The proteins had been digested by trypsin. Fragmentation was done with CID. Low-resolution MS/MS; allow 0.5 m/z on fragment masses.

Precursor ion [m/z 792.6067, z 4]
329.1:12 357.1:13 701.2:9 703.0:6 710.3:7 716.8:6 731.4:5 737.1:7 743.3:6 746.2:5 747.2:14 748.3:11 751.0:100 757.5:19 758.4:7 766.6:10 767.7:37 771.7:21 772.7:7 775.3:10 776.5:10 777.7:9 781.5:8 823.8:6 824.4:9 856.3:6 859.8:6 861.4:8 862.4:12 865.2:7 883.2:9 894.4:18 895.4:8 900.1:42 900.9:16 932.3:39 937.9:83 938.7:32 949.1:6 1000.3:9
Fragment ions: no ion series assigned
Proposed sequence: unidentified
Neutral mass: 3166.398 Da